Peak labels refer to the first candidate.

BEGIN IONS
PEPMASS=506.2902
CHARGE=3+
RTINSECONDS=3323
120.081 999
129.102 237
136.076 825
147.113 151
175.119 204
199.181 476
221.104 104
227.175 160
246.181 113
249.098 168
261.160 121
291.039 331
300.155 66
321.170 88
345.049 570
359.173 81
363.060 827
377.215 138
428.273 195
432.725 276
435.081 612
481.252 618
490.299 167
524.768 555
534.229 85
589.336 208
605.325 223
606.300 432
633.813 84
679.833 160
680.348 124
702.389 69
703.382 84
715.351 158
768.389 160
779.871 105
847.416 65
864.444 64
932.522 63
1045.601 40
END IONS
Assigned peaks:
* 147.113 = y1
* 589.336 = y5
* 703.382 = y6
* 932.522 = y8
* 1045.601 = y9
* 702.389 = y12(2+)
* 227.175 = b2
* 129.102 = y1-H2O
* 377.215 = y3-H2O
* 199.181 = a2
* 359.173 = int(LNM)
* 120.081 = imm F
Plausible peptides:
1. ILNMLTKNPPFTK: secure, 99%
PTMs: none; Chemical formula: C70H117N17O18S; Backbone bonds with an ion: 7 of 12; From protein: Transcription initiation factor TFIID subunit 2 (Taf2, Q8C176); Taxon: Mus musculus; Order not fixed by the main ion series: N3-M4, T6-K7, P9-T12

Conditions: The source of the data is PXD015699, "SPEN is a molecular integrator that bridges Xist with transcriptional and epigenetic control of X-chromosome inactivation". In terms of species, the sample is from Mus musculus. Sample details: material: nuclear extract; extract: GFP-trap immunoprecipitate. The protease here was trypsin. Instrument used: Q Exactive HF-X. Fragmentation used: HCD.